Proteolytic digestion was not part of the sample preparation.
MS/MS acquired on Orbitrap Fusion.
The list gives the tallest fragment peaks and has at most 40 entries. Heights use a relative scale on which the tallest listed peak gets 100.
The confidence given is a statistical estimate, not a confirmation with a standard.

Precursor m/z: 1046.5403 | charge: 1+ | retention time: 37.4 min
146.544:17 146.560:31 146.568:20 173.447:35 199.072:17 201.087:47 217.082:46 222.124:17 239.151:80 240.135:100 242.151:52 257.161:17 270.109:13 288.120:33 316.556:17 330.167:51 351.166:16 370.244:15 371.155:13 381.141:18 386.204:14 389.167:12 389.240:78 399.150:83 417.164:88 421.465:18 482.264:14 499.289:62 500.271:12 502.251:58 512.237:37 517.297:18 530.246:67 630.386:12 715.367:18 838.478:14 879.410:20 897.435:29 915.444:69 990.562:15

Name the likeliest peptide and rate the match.
- AESELQKEL 0.99

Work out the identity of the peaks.
mz,ion
199.072,ES-H2O internal
201.087,b2+
217.082,ES internal
242.151,LQ internal
257.161,QK internal
288.120,b3+
330.167,SEL internal
370.244,LQK internal
386.204,QKE internal
389.167,a4+
389.240,y3+
399.150,b4-H2O+
417.164,b4+
499.289,y4-H2O+
500.271,y4-NH3+
502.251,a5+
512.237,b5-H2O+
517.297,y4+
530.246,b5+
630.386,y5+
897.435,b8-H2O+
915.444,b8+

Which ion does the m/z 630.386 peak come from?
It is y5+ at m/z 630.386: the last 5 residues (LQKEL), charge 1+.

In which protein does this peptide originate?
Protein DPCD (DPCD, Q9BVM2), residues 179 to 187.

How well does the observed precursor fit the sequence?
m/z calculated: 1046.5364. Resulting error: +3.7 ppm.

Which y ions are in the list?
y3, y4 and y5.